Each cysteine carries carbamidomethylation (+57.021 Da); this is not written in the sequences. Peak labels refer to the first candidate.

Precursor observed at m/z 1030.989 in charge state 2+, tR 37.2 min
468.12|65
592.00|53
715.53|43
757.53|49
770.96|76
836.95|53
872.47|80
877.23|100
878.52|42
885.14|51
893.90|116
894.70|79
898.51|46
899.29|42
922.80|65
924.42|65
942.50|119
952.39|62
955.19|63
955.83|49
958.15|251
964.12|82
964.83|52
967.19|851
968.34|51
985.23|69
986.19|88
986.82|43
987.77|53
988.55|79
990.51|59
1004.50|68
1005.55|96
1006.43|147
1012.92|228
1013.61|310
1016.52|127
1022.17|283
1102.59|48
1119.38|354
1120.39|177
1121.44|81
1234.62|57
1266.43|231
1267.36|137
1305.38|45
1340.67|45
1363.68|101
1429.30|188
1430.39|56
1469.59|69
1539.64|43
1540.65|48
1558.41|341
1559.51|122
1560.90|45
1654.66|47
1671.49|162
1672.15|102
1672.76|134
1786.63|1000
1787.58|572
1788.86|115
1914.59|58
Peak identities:
mz,ion
942.50,y7
1340.67,y10
1469.59,y11
592.00,b5
877.23,b7
990.51,b8
1119.38,b9
1266.43,b10
1429.30,b11
1558.41,b12
1671.49,b13
1786.63,b14
893.90,b14^2+
1914.59,b15
958.15,b15^2+
924.42,y7-H2O
1540.65,b12-H2O
1654.66,b13-NH3
1022.17,parent-H2O^2+
1120.39,b9 isotope
1267.36,b10 isotope
1430.39,b11 isotope
1559.51,b12 isotope
1787.58,b14 isotope
ID: SCSQEERIEFYELDKK [99%]
Modifications: only the fixed ones; Chemical formula: C88H137N23O32S; Monoisotopic mass: 2059.9521 Da; Intensity explained: 54%; Backbone bonds with an ion: 11 of 15; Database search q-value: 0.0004; Taxon: Homo sapiens; Observed mass: 2059.963 Da; Residues whose order the peaks leave open: S1-E5

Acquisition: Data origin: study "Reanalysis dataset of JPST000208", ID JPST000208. The sample was prepared from Homo sapiens. Sample conditions: material: cultured cells; health: colorectal cancer; mixed cell lines: SW480 (non-metastatic) and SW620 (metastatic). The protein sample was treated with trypsin for digestion. The instrument in this experiment was LTQ Orbitrap Velos. MS2 resolution: low (0.5 m/z tolerance).